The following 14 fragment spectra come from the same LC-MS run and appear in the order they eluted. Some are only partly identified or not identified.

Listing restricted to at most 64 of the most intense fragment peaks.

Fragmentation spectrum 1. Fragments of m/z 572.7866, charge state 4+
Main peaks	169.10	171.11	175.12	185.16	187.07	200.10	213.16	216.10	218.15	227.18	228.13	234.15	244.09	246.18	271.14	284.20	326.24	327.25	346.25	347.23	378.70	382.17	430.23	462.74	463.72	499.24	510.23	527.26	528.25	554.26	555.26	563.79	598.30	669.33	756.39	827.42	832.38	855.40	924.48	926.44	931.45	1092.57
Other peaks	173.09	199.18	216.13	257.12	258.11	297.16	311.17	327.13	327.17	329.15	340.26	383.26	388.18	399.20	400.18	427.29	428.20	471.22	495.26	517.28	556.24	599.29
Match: AAQQGAAAGEAAAQPAPAPTQPDAK
Reliability: 0.99
Modified residues: none
Monoisotopic mass: 2287.1193 Da
Fragment assignments:
  218.15 y_2
  430.23 y_4
  756.39 y_7
  378.70 y_7++
  827.42 y_8
  924.48 y_9
  462.74 y_9++
  1092.57 y_11
  271.14 b_3
  399.20 b_4
  527.26 b_6
  598.30 b_7
  669.33 b_8
  855.40 b_10
  926.44 b_11
  382.17 b_4-NH3
  510.23 b_6-NH3
  200.10 internal-GAA
  257.12 internal-QGA
  258.11 internal-AGE
  297.16 internal-AQP
  327.17 internal-PTQ
  329.15 internal-AAGE
  495.26 internal-PAPTQ

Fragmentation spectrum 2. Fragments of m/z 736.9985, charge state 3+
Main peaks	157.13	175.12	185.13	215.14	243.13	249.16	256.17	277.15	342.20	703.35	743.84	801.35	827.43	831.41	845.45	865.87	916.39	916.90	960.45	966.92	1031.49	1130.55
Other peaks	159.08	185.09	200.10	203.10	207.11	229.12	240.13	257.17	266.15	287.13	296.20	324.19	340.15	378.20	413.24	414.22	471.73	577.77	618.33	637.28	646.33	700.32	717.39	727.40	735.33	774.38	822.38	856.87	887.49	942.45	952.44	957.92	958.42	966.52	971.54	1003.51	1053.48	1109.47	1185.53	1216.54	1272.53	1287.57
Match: YITTEDSGTSPDDMEHVRR
Reliability: 0.99
Modified residues: none
Monoisotopic mass: 2207.9753 Da
Fragment assignments:
  175.12 y_1
  827.43 y_6
  414.22 y_6++
  942.45 y_7
  471.73 y_7++
  577.77 y_9++
  700.32 y_12++
  743.84 y_13++
  801.35 y_14++
  865.87 y_15++
  966.92 y_17++
  277.15 b_2
  378.20 b_3
  856.87 y_15-H2O++
  957.92 y_17-H2O++
  249.16 a_2
  159.08 internal-GT
  185.09 internal-SP
  203.10 internal-TT
  215.14 internal-IT
  958.42 y_17-H2O++ isotope

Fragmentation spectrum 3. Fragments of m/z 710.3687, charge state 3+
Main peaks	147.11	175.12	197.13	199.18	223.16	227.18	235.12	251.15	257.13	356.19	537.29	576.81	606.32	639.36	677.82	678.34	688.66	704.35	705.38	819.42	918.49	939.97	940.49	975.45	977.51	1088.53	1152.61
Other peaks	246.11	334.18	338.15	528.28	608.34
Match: HLGAQVIEEPHVNPAPQHR
Reliability: 0.90
Modified residues: none
Monoisotopic mass: 2128.0926 Da
Fragment assignments:
  175.12 y_1
  537.29 y_4
  705.38 y_6
  819.42 y_7
  918.49 y_8
  528.28 y_9++
  1152.61 y_10
  576.81 y_10++
  251.15 b_2
  977.51 b_9
  704.35 b_13-NH3++
  223.16 a_2
  235.12 internal-PH
  257.13 internal-GAQ
  356.19 internal-GAQV

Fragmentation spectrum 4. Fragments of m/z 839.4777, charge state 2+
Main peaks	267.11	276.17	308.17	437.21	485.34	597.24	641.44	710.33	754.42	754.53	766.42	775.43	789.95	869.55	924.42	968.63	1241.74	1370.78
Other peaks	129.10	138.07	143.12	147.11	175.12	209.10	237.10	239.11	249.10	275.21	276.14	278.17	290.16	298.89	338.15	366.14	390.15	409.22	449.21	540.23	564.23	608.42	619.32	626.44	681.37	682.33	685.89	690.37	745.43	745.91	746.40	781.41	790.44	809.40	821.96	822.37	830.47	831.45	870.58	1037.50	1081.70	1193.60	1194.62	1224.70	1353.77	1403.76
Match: VAHEC[Carbamidomethyl]IVDLRPLKK
Reliability: 0.99
Modified residues: carbamidomethylation on C5
Monoisotopic mass: 1676.9396 Da
Fragment assignments:
  147.11 y_1
  275.21 y_2
  485.34 y_4
  641.44 y_5
  754.53 y_6
  869.55 y_7
  968.63 y_8
  1081.70 y_9
  1241.74 y_10
  1370.78 y_11
  685.89 y_11++
  754.42 y_12++
  789.95 y_13++
  308.17 b_3
  437.21 b_4
  597.24 b_5
  710.33 b_6
  809.40 b_7
  924.42 b_8
  1037.50 b_9
  1193.60 b_10
  1403.76 b_12
  766.42 b_13++
  129.10 y_1-H2O
  1224.70 y_10-NH3
  1353.77 y_11-NH3
  745.43 y_12-H2O++
  745.91 y_12-NH3++
  290.16 b_3-H2O
  143.12 a_2
  409.22 a_4
  682.33 a_6
  830.47 precursor-H2O++
  209.10 internal-AH
  239.11 internal-HE-CO
  249.10 internal-HE-H2O
  267.11 internal-HE
  338.15 internal-AHE

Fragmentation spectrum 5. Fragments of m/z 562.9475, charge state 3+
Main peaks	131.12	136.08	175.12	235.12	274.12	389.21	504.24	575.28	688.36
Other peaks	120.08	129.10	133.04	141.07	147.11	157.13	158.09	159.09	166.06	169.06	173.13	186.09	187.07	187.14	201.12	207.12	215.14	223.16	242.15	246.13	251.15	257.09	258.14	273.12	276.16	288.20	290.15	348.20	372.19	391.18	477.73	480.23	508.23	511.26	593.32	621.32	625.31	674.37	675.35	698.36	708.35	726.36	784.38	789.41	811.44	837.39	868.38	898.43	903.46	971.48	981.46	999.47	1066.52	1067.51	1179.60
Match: LC[Carbamidomethyl]PHIYNTIADVDR
Reliability: 0.99
Modified residues: carbamidomethylation on C2
Monoisotopic mass: 1685.8195 Da
Fragment assignments:
  175.12 y_1
  290.15 y_2
  389.21 y_3
  504.24 y_4
  575.28 y_5
  688.36 y_6
  789.41 y_7
  903.46 y_8
  1066.52 y_9
  1179.60 y_10
  274.12 b_2
  508.23 b_4
  621.32 b_5
  784.38 b_6
  898.43 b_7
  999.47 b_8
  158.09 y_1-NH3
  273.12 y_2-NH3
  372.19 y_3-NH3
  698.36 y_12-H2O++
  981.46 b_8-H2O
  246.13 a_2
  593.32 a_5
  971.48 a_8
  187.07 internal-AD
  187.14 internal-TI-CO
  207.12 internal-PH-CO
  215.14 internal-TI
  223.16 internal-HI-CO
  235.12 internal-PH
  251.15 internal-HI
  348.20 internal-PHI
  625.31 internal-PHIYN
  726.36 internal-PHIYNT
  133.04 imm(C(cam))
  136.08 imm(Y)

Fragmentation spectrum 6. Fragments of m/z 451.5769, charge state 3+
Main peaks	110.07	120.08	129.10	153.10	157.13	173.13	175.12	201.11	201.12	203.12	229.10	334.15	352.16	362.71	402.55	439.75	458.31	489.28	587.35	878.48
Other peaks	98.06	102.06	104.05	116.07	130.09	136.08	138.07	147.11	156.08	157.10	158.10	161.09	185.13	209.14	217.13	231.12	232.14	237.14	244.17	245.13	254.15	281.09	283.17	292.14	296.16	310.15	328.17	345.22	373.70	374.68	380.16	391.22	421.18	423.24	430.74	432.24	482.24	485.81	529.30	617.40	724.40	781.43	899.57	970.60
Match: FPMVPGHEIIGR
Reliability: 0.99
Modified residues: none
Monoisotopic mass: 1351.7071 Da
Fragment assignments:
  175.12 y_1
  232.14 y_2
  345.22 y_3
  458.31 y_4
  587.35 y_5
  724.40 y_6
  362.71 y_6++
  781.43 y_7
  391.22 y_7++
  878.48 y_8
  439.75 y_8++
  489.28 y_9++
  402.55 y_11+++
  245.13 b_2
  430.74 y_8-H2O++
  217.13 a_2
  201.11 internal-PM-CO
  203.12 internal-MV-CO
  229.10 internal-PM
  231.12 internal-MV
  254.15 internal-VPG
  292.14 internal-PGH
  328.17 internal-PMV
  421.18 internal-PGHE
  482.24 internal-PMVPG
  102.06 imm(E)
  104.05 imm(M)
  110.07 imm(H)
  120.08 imm(F)

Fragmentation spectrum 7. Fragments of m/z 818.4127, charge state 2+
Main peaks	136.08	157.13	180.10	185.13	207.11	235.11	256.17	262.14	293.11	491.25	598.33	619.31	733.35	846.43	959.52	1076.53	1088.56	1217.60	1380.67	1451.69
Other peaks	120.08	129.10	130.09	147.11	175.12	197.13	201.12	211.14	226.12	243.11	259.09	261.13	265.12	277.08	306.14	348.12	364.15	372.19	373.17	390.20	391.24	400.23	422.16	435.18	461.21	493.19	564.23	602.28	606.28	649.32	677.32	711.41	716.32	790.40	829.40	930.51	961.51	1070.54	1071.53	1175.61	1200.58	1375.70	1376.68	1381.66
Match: IAAYEELLNQTQDK
Reliability: 0.99
Modified residues: none
Monoisotopic mass: 1634.8152 Da
Fragment assignments:
  147.11 y_1
  262.14 y_2
  390.20 y_3
  491.25 y_4
  619.31 y_5
  733.35 y_6
  846.43 y_7
  959.52 y_8
  1088.56 y_9
  1217.60 y_10
  1380.67 y_11
  1451.69 y_12
  185.13 b_2
  256.17 b_3
  677.32 b_6
  790.40 b_7
  129.10 y_1-H2O
  130.09 y_1-NH3
  372.19 y_3-H2O
  373.17 y_3-NH3
  602.28 y_5-NH3
  716.32 y_6-NH3
  829.40 y_7-NH3
  1070.54 y_9-H2O
  1071.53 y_9-NH3
  1200.58 y_10-NH3
  157.13 a_2
  207.11 internal-AY-CO
  235.11 internal-AY
  243.11 internal-NQ
  259.09 internal-EE
  265.12 internal-YE-CO
  293.11 internal-YE
  306.14 internal-AAY
  364.15 internal-AYE
  422.16 internal-YEE
  435.18 internal-AAYE
  493.19 internal-AYEE
  136.08 imm(Y)

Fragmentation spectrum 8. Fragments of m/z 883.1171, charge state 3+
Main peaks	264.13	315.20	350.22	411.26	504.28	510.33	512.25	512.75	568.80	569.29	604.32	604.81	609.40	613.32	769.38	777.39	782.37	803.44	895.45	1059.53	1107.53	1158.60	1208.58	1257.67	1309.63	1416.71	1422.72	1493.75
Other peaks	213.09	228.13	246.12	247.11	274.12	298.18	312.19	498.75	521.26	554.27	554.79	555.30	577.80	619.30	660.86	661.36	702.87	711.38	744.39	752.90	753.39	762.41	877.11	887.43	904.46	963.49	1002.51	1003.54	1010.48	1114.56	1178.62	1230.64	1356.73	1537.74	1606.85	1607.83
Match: QYKGEGIQHLALTTPDIYDTVER
Reliability: 0.99
Modified residues: none
Monoisotopic mass: 2646.3289 Da
Fragment assignments:
  504.28 y_4
  619.30 y_5
  782.37 y_6
  895.45 y_7
  1010.48 y_8
  1107.53 y_9
  554.27 y_9++
  1208.58 y_10
  1309.63 y_11
  1422.72 y_12
  1493.75 y_13
  1606.85 y_14
  1114.56 y_20++
  1178.62 y_21++
  904.46 b_8
  521.26 b_9++
  577.80 b_10++
  613.32 b_11++
  274.12 b_2-H2O
  887.43 b_8-NH3
  512.25 b_9-H2O++
  512.75 b_9-NH3++
  568.80 b_10-H2O++
  569.29 b_10-NH3++
  604.32 b_11-H2O++
  604.81 b_11-NH3++
  660.86 b_12-H2O++
  661.36 b_12-NH3++
  711.38 b_13-H2O++
  762.41 b_14-NH3++
  264.13 a_2
  877.11 precursor-H2O+++
  213.09 internal-PD
Probable co-eluting peptide: VPTLVVVGAEDTATVPAK [z=2] - b_3 298.18, y_3 315.20, b_4 411.26, b_5 510.33, b_6 609.40, y_10 1002.51, y_11 1059.53, y_12 1158.60, y_13 1257.67, y_14 1356.73

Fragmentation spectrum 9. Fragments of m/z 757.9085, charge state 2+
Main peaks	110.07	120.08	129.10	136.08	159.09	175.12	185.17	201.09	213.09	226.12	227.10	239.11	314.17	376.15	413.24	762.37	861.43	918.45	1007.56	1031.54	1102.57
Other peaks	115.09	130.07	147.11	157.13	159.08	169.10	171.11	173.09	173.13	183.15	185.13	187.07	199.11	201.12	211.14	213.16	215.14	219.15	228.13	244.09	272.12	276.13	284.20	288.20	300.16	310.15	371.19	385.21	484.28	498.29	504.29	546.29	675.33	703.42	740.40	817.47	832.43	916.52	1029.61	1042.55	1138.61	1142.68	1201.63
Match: AELVALGVSEEELR
Reliability: 0.99
Modified residues: none
Monoisotopic mass: 1513.7988 Da
Fragment assignments:
  175.12 y_1
  288.20 y_2
  546.29 y_4
  675.33 y_5
  762.37 y_6
  861.43 y_7
  918.45 y_8
  1031.54 y_9
  1102.57 y_10
  1201.63 y_11
  201.09 b_2
  314.17 b_3
  413.24 b_4
  484.28 b_5
  173.09 a_2
  157.13 internal-AL-CO
  171.11 internal-VA
  185.13 internal-AL
  185.17 internal-LV-CO
  213.16 internal-LV
  284.20 internal-LVA

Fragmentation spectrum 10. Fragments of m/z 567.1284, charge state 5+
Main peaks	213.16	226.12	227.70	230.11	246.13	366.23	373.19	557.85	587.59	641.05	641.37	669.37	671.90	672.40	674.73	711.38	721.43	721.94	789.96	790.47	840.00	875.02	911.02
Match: IVC[Carbamidomethyl]LPGAVTTAAVHVVEPLRKAFGVAR
Reliability: 0.90
Modified residues: carbamidomethylation on C3
Monoisotopic mass: 2830.6004 Da
Fragment assignments:
  557.85 y_10++
  671.90 y_12++
  721.43 y_13++
  789.96 y_14++
  875.02 y_16++
  641.05 y_18+++
  674.73 y_19+++
  213.16 b_2
  373.19 b_3
  711.38 b_7
  226.12 internal-PGA
  721.94 y_13++ isotope
  790.47 y_14++ isotope

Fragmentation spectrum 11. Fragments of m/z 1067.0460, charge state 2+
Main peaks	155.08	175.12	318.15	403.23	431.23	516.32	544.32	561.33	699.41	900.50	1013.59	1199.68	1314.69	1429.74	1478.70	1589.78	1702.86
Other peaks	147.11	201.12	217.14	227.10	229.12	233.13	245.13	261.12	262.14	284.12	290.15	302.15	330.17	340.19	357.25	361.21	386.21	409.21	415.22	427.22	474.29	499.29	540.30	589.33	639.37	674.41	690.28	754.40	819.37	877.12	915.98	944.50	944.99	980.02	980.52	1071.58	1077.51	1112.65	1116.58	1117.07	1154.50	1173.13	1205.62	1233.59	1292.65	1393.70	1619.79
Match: GPYLLC[Carbamidomethyl]DDSVLPEISLVDK
Reliability: 0.99
Modified residues: carbamidomethylation on C6
Monoisotopic mass: 2132.0711 Da
Fragment assignments:
  147.11 y_1
  262.14 y_2
  361.21 y_3
  474.29 y_4
  561.33 y_5
  674.41 y_6
  900.50 y_8
  1013.59 y_9
  1112.65 y_10
  1199.68 y_11
  1429.74 y_13
  1589.78 y_14
  1702.86 y_15
  155.08 b_2
  318.15 b_3
  431.23 b_4
  544.32 b_5
  819.37 b_7
  1233.59 b_11
  290.15 a_3
  403.23 a_4
  516.32 a_5
  201.12 internal-IS
  227.10 internal-PE
  233.13 internal-PY-CO
  261.12 internal-PY
  330.17 internal-EIS
  340.19 internal-LPE
  415.22 internal-DSVL
  427.22 internal-PEIS
  540.30 internal-PEISL

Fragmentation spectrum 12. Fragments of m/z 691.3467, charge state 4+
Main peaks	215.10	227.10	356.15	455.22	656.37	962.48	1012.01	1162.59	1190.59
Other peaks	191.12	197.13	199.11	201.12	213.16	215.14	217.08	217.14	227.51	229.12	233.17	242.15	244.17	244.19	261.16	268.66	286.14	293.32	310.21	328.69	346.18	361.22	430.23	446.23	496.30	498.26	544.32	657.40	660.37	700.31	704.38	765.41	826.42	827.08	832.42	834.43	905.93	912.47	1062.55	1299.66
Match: DVAPEEVVLC[Carbamidomethyl]LTHHPDFFPLAAER
Reliability: 0.90
Modified residues: carbamidomethylation on C10
Monoisotopic mass: 2761.3534 Da
Fragment assignments:
  446.23 y_4
  656.37 y_6
  328.69 y_6++
  1162.59 y_10
  1299.66 y_11
  905.93 y_15++
  962.48 y_16++
  1012.01 y_17++
  1190.59 y_20++
  826.42 y_21+++
  215.10 b_2
  286.14 b_3
  197.13 internal-LT-H2O
  199.11 internal-PE-CO
  201.12 internal-EV-CO
  213.16 internal-VL
  215.14 internal-LT
  227.10 internal-PE
  229.12 internal-EV
  356.15 internal-PEE

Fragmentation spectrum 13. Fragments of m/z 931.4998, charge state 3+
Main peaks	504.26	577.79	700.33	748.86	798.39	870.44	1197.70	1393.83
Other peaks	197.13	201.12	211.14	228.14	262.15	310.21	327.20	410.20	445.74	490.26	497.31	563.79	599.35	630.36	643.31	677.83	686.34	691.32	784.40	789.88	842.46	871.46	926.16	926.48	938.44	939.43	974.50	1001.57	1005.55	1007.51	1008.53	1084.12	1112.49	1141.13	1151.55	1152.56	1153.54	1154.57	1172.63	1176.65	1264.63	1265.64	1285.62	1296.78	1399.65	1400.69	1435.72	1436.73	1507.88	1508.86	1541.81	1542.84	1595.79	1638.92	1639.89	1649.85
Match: RPESVIGMHFMNPVPVMQLVEIIR
Reliability: 0.65
Next best: RPESVIGMHFMNPVPVMQLVELIR (prob. 0.25)
Fragment assignments, taking the likeliest candidate:
  1001.57 y_8
  1197.70 y_10
  599.35 y_10++
  1296.78 y_11
  1393.83 y_12
  1507.88 y_13
  1638.92 y_14
  870.44 b_8
  1007.51 b_9
  504.26 b_9++
  1154.57 b_10
  577.79 b_10++
  1285.62 b_11
  643.31 b_11++
  1399.65 b_12
  700.33 b_12++
  748.86 b_13++
  1595.79 b_14
  798.39 b_14++
  691.32 b_12-H2O++
  789.88 b_14-NH3++
  842.46 a_8
  197.13 internal-PV

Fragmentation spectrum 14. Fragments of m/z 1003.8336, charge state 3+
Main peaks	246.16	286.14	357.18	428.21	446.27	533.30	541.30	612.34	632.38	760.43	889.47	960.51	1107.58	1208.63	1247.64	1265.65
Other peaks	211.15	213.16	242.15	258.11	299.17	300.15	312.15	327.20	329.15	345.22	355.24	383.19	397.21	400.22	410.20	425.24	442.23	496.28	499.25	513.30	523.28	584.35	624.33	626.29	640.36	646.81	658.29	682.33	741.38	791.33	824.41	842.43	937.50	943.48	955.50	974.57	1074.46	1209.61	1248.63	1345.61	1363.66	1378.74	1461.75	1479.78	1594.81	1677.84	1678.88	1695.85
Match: GEVAALAETINNMTDTLGTFAEQVSTVAR
Reliability: 0.99
Modified residues: none
Monoisotopic mass: 3008.4761 Da
Fragment assignments:
  246.16 y_2
  345.22 y_3
  446.27 y_4
  533.30 y_5
  632.38 y_6
  760.43 y_7
  889.47 y_8
  960.51 y_9
  1107.58 y_10
  1208.63 y_11
  1265.65 y_12
  1378.74 y_13
  1479.78 y_14
  1594.81 y_15
  1695.85 y_16
  286.14 b_3
  357.18 b_4
  428.21 b_5
  541.30 b_6
  612.34 b_7
  741.38 b_8
  842.43 b_9
  955.50 b_10
  943.48 y_9-NH3
  1247.64 y_12-H2O
  1248.63 y_12-NH3
  624.33 y_12-H2O++
  1677.84 y_16-H2O
  410.20 b_5-H2O
  824.41 b_9-H2O
  937.50 b_10-H2O
  400.22 a_5
  513.30 a_6
  242.15 internal-VAA
  258.11 internal-EQ
  300.15 internal-EVA
  327.20 internal-AALA
  329.15 internal-AEQ
  355.24 internal-VAAL

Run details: Sample species: Myxococcus xanthus DK 1622. The enzyme used for digestion was trypsin. The mass spectrometer was Q Exactive.